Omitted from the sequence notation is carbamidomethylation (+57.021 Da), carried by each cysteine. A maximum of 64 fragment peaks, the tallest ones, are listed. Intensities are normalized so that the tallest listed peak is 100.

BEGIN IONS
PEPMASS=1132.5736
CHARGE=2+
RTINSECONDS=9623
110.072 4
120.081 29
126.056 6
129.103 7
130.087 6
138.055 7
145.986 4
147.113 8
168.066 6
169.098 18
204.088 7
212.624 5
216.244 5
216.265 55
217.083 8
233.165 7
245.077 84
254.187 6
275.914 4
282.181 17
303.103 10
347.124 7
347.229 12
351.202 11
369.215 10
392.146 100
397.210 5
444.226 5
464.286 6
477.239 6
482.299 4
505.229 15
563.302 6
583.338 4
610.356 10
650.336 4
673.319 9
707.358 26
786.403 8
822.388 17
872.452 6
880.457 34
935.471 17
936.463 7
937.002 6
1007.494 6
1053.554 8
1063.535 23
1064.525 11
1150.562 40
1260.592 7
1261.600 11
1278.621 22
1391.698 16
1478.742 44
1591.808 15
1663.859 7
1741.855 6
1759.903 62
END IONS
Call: DEFLPALSLQSGALDGSSESLK
Assignment confidence: 99%
Competing matches: none in contention
Formula: C98H158N24O37
Monoisotopic mass: 2263.1220 Da
Precursor mass error: +4.7 ppm
From protein: Ankyrin-2 (ANK2, Q01484)
Protein positions: 2185-2206
Organism: Homo sapiens
Residues whose order the peaks leave open: D1-E2, P5-A6, G12-A13, S18-E19, S20-L21
Interpreted peaks:
120.081  F immonium
129.103  y1-H2O
130.087  y1-NH3
147.113  y1
169.098  internal-PA
217.083  a2
245.077  b2
282.181  internal-LPA
347.229  y3
369.215  internal-PALS
392.146  b3
477.239  a4
482.299  internal-PALSL
505.229  b4
563.302  y5
610.356  internal-PALSLQ
650.336  y6
673.319  b6
707.358  y7
786.403  b7
822.388  y8
880.457  y18^2
935.471  y9
937.002  y19^2
1063.535  y11
1150.562  y12
1261.600  y13-NH3
1278.621  y13
1391.698  y14
1478.742  y15
1591.808  y16
1759.903  y18

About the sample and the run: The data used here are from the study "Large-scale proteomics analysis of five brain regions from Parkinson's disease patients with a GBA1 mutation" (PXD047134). The sample was taken from Homo sapiens. Non-targeted proteomics of post-mortem brain tissue from Parkinson's disease patients with a GBA1 mutation, idiopathic Parkinson's disease patients and matched controls. The study asks how protein levels and pathways differ between these groups across five brain regions. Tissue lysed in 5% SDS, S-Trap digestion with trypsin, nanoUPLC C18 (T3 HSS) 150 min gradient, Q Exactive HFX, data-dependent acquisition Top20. The sample: material: brain tissue; clinical group: idiopathic Parkinson's disease. The proteins underwent trypsin digestion. Ions fragmented via HCD.